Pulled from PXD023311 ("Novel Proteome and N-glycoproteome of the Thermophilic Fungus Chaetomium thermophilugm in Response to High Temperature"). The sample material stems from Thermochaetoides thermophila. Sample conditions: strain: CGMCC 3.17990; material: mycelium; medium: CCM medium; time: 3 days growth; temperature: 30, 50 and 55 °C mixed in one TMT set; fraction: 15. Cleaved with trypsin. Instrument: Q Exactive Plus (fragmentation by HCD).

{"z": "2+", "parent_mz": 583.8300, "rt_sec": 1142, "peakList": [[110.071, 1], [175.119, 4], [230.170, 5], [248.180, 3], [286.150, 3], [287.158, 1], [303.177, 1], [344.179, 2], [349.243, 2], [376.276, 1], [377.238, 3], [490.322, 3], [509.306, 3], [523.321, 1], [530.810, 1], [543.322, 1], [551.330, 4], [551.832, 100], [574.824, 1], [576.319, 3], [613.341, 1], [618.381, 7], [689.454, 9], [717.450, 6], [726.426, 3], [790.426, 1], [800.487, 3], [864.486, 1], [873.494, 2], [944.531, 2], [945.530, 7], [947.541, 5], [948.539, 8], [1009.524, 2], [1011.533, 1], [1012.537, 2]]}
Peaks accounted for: 175.12 y(1)+, 230.17 intact tag, 286.15 y(2)-NH3+, 303.18 y(2)+, 349.24 a(1)+, 377.24 b(1)+, 490.32 b(2)+, 551.83 p-CH4SO++, 574.82 p-H2O++, 613.34 y(5)-CH4SO+, 618.38 b(3)+, 689.45 a(4)+, 717.45 b(4)+, 726.43 y(6)-CH4SO+, 790.43 y(6)+, 800.49 b(5)-CH4SO+, 864.49 b(5)+
Match: (tmt)-FLQVM(ox)QR
Conf.: 0.99
Modified residues: a TMT 6/10/11-plex tag on the N-terminus and oxidation on M5
Molecular formula: C49[13C]4H88N13[15N]O13S
Theoretical neutral mass: 1165.6481 Da
Error: -2.2 ppm
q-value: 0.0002
From protein: 40S ribosomal protein S22-like protein (CTHT_0070090, G0SHI0)
Species: Chaetomium thermophilum
Measured neutral mass: 1165.645 Da